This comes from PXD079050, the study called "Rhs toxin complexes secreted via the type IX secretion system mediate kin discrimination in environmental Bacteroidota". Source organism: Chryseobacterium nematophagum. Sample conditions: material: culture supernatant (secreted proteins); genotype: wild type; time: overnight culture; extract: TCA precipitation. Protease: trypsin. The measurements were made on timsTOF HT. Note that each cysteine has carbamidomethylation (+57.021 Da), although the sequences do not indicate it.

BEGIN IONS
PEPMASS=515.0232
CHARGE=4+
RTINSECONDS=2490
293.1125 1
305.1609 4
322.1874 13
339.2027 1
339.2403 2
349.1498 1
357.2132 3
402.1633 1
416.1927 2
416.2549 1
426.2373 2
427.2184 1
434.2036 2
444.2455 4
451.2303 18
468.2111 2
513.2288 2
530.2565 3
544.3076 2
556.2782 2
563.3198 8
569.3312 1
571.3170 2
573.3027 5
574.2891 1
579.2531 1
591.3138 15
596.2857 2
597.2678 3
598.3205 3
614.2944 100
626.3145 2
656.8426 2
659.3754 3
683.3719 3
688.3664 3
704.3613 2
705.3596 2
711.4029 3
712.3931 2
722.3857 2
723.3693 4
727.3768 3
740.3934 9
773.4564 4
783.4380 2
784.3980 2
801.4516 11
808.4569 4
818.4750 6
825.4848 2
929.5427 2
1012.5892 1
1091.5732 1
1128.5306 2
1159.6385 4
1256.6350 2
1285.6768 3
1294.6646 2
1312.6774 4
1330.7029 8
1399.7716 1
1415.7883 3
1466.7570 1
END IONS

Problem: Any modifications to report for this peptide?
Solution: No modification to report.

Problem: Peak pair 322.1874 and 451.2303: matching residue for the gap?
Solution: Delta = 129.0429; match: glutamate (E) (residue mass 129.0426).

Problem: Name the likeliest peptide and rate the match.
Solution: {"KLDSFPLKTENGIYEFR": "almost certain, 99%"}

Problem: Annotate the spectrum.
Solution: 614.2944 (y4); 451.2303 (y3); 591.3138 (b5); 322.1874 (y2); 801.4516 (b7); 1330.7029 (b12); 563.3198 (a5); 573.3027 (b5-H2O); 305.1609 (y2-NH3); 444.2455 (b4); 773.4564 (a7); 1159.6385 (b10); 727.3768 (y5); 597.2678 (y4-NH3); 688.3664 (b6); 683.3719 (int(PLKTEN)); 357.2132 (b3); 596.2857 (y4-H2O); 1256.6350 (y10); 339.2403 (int(PLK)); 426.2373 (b4-H2O); 929.5427 (b8); 783.4380 (b7-H2O); 656.8426 (b12-H2O²⁺); 571.3170 (b10-H2O²⁺); 784.3980 (y6); 434.2036 (y3-NH3); 1128.5306 (y9); 402.1633 (int(TENG)); 293.1125 (int(YE)); 569.3312 (int(PLKTE)); 339.2027 (b3-H2O); 1012.5892 (b9-H2O); 1466.7570 (y12); 427.2184 (b4-NH3); 574.2891 (b5-NH3)

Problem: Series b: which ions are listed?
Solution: b3, b4, b5, b6, b7, b8, b10 and b12.

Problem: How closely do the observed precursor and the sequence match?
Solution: The error is +0.4 ppm, given a calculated m/z of 515.0230.

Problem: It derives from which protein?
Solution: T9SS C-terminal target domain-containing protein (D1632_01235, A0A3M7LGC4), residues 904 to 920.